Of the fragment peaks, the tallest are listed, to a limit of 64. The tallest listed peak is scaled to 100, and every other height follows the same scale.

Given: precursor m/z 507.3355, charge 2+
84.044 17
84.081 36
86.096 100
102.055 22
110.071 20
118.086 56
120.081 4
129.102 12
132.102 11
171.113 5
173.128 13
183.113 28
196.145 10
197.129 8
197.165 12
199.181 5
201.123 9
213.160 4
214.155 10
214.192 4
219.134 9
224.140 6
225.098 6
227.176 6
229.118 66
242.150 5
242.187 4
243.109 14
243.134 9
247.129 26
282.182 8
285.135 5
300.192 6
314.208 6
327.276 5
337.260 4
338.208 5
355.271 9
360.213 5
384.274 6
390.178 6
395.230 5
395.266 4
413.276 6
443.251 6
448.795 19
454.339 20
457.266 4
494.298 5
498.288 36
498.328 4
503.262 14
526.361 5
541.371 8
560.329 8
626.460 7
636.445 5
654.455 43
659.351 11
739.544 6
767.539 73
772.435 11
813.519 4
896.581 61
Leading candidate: KILVSLIEV (99%)
Formula: C48H88N10O13
Calculated monoisotopic mass: 1012.6532 Da
Mass error: +3.2 ppm
Bonds covered: 7 of 8
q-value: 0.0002
Protein: Ubiquitin-associated domain-containing protein 1 (UBAC1, Q9BSL1)
Location: 154-162
Species: Homo sapiens
Measured neutral mass: 1012.656 Da
Order not shown by the fragments: K1-I2
Identified fragments: immonium E-H2O (84.04), immonium K-NH3 (84.08), immonium L/I (86.10), immonium E (102.06), y1 (118.09), SL-CO internal (173.13), SL-H2O internal (183.11), IL-CO internal (199.18), SL internal (201.12), LV internal (213.16), a2 (214.19), IL internal (227.18), y2-H2O (229.12), b2 (242.19), IE internal (243.13), y2 (247.13), LVS-H2O internal (282.18), LVS internal (300.19), SLI internal (314.21), a3 (327.28), b3-H2O (337.26), b3 (355.27), y3 (360.21), b7++ (384.27), ILVS internal (413.28), SLIE internal (443.25), b8++ (448.80), b4 (454.34), parent-H2O++ (498.33), b5 (541.37), y5 (560.33), a6 (626.46), b6-H2O (636.45), b6 (654.46), a7 (739.54), b7 (767.54), b8 (896.58)

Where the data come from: The sample was sourced from Homo sapiens. There was no protease digestion in this experiment. The spectra come from Orbitrap Fusion, and fragmentation was by HCD.